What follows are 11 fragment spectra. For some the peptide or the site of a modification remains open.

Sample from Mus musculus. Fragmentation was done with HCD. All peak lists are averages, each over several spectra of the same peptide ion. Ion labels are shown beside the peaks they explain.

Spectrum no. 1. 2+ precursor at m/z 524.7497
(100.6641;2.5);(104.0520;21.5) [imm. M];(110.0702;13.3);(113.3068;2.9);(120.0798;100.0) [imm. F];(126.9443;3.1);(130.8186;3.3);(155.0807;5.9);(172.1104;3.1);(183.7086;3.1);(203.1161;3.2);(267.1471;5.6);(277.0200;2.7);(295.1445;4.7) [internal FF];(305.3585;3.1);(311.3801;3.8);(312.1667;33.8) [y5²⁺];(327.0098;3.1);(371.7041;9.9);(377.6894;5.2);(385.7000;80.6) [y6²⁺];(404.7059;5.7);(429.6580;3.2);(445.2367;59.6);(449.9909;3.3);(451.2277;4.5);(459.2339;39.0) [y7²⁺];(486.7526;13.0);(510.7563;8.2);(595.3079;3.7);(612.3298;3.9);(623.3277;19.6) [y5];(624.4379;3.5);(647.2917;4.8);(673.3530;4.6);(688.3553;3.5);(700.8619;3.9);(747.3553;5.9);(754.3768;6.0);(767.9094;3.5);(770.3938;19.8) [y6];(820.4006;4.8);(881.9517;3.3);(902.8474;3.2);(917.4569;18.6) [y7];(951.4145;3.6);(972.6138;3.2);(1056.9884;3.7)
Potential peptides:
- MFFDGRYI - 90%
PTMs: none
Formula: C50H69N11O12S
Matched intensity: 59%
Protein's organism: Mus musculus

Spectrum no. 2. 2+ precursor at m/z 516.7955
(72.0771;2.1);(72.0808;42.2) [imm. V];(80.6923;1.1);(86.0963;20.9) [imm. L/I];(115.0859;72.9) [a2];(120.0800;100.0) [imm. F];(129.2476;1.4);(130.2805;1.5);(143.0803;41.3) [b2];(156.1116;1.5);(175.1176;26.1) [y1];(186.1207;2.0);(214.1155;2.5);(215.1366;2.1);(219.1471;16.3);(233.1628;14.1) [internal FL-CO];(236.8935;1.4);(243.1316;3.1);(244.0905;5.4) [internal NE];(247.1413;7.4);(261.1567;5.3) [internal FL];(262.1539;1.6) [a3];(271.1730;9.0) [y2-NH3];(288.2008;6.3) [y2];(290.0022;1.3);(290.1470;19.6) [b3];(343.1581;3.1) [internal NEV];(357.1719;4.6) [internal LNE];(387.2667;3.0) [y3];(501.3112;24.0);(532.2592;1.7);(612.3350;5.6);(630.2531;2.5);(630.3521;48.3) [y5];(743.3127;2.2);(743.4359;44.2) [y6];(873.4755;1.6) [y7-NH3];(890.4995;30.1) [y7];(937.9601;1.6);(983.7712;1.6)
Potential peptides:
- AAFLNEVLR - 90%
- AAFLENVLR - 10%
PTMs: none
Formula: C47H77N13O13
Matched intensity: 86%
Protein's organism: Mus musculus

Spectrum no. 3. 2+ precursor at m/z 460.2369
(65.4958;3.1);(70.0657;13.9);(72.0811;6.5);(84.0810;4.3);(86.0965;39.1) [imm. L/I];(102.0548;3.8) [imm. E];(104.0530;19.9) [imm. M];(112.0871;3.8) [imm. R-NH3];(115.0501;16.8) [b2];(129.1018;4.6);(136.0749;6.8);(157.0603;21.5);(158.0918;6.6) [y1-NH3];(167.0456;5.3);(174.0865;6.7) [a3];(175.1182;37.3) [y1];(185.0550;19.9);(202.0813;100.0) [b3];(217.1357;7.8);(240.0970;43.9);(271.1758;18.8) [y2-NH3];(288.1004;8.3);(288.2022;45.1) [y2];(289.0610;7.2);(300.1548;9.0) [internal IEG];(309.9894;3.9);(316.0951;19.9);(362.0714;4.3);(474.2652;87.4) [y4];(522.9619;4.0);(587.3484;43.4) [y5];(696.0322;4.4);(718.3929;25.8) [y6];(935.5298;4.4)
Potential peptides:
- GGSMIEGLR - 98%
PTMs: none
Formula: C37H66N12O13S
Matched intensity: 70%

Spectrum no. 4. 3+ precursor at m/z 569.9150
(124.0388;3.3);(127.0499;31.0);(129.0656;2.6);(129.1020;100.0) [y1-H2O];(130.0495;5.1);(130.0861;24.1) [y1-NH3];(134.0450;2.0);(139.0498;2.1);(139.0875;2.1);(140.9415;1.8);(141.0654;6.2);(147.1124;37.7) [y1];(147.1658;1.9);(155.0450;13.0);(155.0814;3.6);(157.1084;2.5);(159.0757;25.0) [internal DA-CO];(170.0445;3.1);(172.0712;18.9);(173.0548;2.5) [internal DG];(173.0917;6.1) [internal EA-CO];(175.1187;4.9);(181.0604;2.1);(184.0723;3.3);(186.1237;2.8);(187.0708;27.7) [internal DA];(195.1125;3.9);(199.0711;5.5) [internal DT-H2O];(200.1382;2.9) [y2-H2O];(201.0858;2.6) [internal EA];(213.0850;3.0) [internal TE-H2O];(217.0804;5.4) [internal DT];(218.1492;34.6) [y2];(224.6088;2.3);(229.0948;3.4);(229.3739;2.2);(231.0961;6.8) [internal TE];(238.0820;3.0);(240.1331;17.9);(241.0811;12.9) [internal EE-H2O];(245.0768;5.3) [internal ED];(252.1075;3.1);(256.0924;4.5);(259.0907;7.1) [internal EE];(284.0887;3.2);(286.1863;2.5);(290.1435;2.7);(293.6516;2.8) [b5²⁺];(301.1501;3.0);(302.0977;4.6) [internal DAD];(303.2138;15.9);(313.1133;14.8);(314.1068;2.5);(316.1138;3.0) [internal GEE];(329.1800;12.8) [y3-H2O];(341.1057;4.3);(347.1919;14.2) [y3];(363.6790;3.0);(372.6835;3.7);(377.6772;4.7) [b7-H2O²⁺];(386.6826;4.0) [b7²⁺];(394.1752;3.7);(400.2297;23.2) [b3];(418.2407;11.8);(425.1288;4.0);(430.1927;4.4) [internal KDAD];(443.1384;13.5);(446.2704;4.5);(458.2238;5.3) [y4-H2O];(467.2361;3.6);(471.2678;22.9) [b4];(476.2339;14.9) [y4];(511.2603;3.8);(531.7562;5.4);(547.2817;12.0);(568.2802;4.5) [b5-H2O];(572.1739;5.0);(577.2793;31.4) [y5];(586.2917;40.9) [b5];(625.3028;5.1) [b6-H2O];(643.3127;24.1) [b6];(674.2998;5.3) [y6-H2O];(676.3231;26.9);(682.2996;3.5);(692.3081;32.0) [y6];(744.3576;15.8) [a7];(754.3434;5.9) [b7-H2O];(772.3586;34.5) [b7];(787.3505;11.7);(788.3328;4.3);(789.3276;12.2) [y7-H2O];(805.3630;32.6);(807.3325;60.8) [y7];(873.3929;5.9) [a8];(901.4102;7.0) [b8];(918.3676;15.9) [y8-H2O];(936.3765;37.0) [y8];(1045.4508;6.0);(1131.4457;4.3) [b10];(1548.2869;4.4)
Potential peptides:
- RKDADGEEDDTEEAK - 99%
PTMs: none
Formula: C66H106N20O33
Matched intensity: 68%
Protein's organism: Mus musculus

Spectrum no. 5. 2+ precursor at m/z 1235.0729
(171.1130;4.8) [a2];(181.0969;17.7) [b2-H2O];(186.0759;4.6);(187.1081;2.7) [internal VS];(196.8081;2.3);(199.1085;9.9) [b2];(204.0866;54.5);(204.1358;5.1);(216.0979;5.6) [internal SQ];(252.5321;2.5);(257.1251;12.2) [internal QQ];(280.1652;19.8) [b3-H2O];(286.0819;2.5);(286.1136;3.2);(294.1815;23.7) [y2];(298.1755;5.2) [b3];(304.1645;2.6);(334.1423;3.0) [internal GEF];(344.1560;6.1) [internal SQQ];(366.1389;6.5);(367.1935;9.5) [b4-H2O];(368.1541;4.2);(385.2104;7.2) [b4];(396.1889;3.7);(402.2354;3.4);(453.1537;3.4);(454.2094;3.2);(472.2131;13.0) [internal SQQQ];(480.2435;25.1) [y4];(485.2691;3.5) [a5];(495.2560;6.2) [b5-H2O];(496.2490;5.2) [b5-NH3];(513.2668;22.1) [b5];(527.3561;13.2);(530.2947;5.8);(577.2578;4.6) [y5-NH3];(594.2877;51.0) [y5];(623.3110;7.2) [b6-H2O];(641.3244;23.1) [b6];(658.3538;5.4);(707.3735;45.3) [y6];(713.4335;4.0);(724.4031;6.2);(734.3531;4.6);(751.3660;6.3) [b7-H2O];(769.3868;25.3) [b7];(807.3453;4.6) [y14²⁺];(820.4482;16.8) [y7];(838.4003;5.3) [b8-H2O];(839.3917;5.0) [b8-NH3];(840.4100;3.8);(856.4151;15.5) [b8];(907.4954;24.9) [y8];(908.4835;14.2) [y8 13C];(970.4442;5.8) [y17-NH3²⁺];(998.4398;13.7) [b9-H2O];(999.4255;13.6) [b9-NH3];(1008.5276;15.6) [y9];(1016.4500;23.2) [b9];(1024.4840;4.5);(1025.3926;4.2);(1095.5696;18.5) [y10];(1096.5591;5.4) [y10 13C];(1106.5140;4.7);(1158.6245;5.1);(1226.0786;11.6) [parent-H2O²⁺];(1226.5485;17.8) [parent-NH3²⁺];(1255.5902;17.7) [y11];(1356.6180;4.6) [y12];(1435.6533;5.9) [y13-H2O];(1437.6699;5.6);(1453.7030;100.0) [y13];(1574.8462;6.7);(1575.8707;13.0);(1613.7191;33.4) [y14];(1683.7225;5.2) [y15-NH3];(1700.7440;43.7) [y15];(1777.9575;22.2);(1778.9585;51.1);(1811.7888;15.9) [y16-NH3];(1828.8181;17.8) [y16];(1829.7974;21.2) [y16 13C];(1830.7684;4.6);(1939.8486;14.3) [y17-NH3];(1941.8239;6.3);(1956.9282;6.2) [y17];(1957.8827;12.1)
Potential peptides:
- PTVSQQQSC(cam)PTC(cam)STSLLNGEFK - 99%
PTMs: carbamidomethylation on C9 and carbamidomethylation on C12
Formula: C102H165N29O38S2
Matched intensity: 75%
Protein's organism: Mus musculus

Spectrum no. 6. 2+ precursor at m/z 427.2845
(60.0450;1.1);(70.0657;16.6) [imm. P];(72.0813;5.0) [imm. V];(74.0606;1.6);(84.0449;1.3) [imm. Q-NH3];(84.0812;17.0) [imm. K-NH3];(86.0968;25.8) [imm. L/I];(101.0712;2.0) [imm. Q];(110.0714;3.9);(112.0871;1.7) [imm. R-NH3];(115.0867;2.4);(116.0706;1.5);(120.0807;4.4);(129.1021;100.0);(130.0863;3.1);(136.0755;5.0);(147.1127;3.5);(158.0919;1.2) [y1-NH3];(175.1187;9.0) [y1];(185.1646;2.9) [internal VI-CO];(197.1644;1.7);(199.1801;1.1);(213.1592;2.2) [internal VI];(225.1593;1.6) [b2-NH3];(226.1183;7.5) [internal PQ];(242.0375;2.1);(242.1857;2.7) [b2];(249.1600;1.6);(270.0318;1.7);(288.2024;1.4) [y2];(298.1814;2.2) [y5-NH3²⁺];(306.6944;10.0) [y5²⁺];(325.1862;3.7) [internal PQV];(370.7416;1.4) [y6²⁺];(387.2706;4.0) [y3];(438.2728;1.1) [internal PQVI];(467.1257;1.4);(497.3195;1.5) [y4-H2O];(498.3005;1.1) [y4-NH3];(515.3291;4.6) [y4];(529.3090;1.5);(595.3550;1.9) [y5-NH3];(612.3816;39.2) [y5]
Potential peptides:
- LKPQVIR - 50%
- LKPQVLR - 50%

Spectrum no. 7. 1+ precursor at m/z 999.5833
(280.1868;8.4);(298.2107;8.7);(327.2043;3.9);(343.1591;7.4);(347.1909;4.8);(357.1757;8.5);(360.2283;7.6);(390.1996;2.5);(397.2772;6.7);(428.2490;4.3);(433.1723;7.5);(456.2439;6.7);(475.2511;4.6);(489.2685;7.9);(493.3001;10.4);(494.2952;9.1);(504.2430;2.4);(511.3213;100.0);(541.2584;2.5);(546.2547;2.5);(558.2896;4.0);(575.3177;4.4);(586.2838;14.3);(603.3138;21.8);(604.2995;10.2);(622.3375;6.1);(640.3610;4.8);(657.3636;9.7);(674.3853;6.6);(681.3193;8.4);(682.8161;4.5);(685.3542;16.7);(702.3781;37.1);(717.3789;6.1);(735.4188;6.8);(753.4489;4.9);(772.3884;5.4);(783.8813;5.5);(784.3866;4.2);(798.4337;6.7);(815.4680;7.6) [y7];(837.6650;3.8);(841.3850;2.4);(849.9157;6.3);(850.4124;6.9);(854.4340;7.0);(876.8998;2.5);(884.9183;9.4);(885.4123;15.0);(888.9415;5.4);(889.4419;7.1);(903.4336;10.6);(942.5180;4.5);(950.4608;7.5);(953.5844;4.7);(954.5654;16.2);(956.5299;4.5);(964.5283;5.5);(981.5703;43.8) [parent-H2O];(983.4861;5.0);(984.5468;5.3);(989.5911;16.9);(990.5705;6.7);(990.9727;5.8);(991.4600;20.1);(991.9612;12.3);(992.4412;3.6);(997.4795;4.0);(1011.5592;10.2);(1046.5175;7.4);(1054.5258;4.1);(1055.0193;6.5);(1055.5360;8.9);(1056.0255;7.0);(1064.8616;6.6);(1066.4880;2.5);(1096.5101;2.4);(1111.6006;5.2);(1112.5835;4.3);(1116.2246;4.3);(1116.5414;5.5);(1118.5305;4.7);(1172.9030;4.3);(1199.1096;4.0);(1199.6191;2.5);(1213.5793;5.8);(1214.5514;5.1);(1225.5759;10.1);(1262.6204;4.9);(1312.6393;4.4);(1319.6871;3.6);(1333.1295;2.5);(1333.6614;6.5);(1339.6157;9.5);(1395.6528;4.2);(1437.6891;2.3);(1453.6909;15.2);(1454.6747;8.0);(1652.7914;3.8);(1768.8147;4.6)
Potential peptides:
- PSLVVELSR - 60%

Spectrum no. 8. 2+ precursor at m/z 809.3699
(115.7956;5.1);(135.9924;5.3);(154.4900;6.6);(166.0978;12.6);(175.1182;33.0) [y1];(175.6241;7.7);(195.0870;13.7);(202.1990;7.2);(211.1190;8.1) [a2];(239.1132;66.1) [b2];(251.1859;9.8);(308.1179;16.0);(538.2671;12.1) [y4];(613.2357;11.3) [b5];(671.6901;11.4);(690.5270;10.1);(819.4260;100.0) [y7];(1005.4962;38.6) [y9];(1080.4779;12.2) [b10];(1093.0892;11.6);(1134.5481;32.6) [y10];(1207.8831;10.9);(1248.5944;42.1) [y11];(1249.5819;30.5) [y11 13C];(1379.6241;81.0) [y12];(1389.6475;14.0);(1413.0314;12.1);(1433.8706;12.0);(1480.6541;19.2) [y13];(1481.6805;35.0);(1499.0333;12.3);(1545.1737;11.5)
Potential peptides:
- HTMNEGEPAIYAER - 99%
PTMs: none
Formula: C68H104N20O24S
Matched intensity: 68%

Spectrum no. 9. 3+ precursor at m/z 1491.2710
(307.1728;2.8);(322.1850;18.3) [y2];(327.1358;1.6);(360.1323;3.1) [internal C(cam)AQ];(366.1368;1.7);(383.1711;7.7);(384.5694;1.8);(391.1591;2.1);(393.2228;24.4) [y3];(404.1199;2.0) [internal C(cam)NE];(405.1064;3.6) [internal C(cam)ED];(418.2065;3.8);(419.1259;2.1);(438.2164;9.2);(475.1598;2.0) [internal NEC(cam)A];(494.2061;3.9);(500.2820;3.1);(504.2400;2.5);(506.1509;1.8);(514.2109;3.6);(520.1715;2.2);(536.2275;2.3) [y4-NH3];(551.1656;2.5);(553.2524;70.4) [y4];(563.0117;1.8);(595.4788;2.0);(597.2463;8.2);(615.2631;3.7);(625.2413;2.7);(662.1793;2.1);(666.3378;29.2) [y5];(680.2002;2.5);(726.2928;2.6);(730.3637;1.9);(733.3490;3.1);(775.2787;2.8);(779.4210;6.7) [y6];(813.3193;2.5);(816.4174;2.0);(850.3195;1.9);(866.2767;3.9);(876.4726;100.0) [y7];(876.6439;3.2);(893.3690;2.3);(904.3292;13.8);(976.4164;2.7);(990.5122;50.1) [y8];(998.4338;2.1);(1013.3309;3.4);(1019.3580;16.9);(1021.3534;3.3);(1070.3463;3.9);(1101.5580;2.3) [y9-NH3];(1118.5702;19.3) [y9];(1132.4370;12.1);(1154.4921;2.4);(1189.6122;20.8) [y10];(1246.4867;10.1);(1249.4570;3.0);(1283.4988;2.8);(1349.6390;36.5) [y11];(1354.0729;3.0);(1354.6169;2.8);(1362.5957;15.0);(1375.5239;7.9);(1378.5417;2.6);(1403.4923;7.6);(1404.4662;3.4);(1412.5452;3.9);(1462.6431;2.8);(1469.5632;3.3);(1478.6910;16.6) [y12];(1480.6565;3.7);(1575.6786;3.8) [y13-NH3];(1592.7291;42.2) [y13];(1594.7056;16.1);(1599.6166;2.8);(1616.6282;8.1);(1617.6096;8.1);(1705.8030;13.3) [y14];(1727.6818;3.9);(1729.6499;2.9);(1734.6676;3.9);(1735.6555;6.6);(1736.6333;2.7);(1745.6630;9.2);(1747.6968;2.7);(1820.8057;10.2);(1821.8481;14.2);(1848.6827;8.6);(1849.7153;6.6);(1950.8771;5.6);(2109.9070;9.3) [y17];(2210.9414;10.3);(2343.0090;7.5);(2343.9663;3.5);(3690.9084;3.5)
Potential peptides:
- VIGC(cam)FEC(cam)TC(cam)NEGFEPGPM(ox)M(ox)NC(cam)EDINEC(cam)AQNPLLC(cam)AFR - 90%
PTMs: carbamidomethylation on C4, carbamidomethylation on C7, carbamidomethylation on C9, oxidation on M18, oxidation on M19, carbamidomethylation on C21, carbamidomethylation on C27 and carbamidomethylation on C34
Formula: C183H279N51O64S8
Matched intensity: 56%

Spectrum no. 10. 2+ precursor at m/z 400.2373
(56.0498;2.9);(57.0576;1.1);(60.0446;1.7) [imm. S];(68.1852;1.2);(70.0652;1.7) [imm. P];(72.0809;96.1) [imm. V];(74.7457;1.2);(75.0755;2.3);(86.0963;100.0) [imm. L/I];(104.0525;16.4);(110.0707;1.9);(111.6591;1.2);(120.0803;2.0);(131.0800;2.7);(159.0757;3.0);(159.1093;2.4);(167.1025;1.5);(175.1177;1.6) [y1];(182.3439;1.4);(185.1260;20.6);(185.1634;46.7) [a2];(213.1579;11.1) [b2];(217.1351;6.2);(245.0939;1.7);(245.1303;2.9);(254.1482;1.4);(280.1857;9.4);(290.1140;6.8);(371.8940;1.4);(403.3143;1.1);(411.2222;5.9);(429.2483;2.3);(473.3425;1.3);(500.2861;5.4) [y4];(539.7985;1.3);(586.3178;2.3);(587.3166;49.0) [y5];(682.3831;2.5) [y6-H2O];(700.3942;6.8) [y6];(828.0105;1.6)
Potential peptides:
- VLSPLDR - 95%
PTMs: none
Formula: C35H62N10O11
Matched intensity: 75%

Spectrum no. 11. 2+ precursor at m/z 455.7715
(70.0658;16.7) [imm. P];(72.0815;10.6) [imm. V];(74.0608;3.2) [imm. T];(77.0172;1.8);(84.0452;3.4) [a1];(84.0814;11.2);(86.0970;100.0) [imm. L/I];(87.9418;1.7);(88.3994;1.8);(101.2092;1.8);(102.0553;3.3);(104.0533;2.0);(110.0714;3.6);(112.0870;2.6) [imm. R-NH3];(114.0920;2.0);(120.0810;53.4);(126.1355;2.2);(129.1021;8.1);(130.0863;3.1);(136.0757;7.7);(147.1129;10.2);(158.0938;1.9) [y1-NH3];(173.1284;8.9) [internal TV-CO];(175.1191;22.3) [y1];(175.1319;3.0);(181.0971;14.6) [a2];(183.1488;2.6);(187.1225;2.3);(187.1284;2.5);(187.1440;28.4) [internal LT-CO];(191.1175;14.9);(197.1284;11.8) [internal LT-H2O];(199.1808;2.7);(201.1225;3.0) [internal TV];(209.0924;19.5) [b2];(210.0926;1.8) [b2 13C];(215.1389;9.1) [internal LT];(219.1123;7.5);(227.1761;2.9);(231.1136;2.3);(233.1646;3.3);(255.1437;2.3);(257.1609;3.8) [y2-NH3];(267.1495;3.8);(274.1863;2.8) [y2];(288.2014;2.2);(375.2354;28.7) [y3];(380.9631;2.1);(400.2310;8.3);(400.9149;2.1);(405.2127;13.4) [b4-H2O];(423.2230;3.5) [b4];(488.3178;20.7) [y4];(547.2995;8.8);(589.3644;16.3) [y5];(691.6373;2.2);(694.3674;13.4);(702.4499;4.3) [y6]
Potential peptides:
- Q(pyro)PLTITVR - 99%
PTMs: cyclisation to pyroglutamate on Q1
Formula: C41H71N11O12
Matched intensity: 63%
Protein's organism: Mus musculus